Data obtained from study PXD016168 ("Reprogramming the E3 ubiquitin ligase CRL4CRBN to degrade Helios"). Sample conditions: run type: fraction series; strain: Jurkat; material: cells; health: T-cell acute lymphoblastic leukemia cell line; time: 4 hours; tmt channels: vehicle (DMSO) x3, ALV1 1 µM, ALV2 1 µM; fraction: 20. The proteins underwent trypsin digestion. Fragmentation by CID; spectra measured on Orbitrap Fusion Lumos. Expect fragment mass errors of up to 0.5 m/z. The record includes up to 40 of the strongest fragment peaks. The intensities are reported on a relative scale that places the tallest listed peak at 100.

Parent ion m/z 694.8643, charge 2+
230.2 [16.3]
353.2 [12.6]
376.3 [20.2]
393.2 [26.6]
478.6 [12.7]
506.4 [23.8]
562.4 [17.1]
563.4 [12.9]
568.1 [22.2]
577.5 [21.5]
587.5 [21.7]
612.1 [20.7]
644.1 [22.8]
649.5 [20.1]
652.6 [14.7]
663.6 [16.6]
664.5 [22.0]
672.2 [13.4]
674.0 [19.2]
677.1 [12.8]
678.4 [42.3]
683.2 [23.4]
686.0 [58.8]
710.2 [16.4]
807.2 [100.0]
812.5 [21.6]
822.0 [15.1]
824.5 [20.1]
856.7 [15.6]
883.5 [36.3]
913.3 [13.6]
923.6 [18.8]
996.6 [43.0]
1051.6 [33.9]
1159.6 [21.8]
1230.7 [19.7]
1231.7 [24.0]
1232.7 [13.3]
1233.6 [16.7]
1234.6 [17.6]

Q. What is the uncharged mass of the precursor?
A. Subtract 1.00728 from the m/z and multiply the result by 2: 1387.714 Da.

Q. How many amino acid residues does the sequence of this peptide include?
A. A total of 9 residues.

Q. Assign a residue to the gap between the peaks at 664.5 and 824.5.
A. For a gap of 160.0, the match is cysteine (C) with carbamidomethylation, with residue mass 160.0.

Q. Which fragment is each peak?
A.
mz,ion
812.5,y6+
883.5,y7+
996.6,y8+
393.2,b1+
506.4,b2+
577.5,b3+
664.5,b4+
824.5,b5+
923.6,b6+
1051.6,b7+
686.0,precursor-H2O++

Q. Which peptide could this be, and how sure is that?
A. [TMT6plex]-YLASC[Carbamidomethyl]VQYR (confidence 99%)

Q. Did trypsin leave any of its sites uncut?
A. No missed sites.

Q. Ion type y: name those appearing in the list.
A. y6, y7 and y8.

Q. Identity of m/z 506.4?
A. What appears at m/z 506.4 is b2+, namely the first 2 residues (YL), charge 1+.

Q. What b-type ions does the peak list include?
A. b1, b2, b3, b4, b5, b6 and b7.